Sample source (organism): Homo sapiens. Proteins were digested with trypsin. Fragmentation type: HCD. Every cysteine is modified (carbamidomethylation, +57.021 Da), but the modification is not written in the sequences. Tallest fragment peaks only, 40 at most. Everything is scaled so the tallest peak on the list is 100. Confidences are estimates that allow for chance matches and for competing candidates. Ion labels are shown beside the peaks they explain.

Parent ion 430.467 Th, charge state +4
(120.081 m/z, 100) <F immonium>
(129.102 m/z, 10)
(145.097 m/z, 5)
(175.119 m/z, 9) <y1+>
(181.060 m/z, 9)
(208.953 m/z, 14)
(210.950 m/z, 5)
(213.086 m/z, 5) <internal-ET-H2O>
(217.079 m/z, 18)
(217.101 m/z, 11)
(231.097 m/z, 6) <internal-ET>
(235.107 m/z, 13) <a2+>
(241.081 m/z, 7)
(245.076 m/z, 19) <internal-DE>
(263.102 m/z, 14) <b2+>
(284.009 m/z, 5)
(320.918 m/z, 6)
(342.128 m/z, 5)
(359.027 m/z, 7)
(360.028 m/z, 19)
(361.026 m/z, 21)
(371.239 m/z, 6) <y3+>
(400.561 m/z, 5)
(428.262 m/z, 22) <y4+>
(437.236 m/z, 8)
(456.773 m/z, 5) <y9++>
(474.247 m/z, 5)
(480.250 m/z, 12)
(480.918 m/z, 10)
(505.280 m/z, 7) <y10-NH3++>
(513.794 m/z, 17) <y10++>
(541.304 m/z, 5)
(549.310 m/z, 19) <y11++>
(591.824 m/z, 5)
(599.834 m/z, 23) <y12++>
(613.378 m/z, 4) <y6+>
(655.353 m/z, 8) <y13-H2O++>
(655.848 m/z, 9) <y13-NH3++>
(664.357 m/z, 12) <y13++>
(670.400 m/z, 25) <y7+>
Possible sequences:
#1 FDEETANNKGGKGPVR | 99%
PTMs: none
Chemical formula: C72H115N23O26
Monoisotopic mass: 1717.8384 Da
Protein match: Tropomodulin-2 (TMOD2, Q9NZR1)
Protein positions: 149-164
Protein's organism: Homo sapiens
Neutral mass: 1717.839 Da
Residues whose order the peaks leave open: F1-D2, N8-K9, G11-K12, P14-V15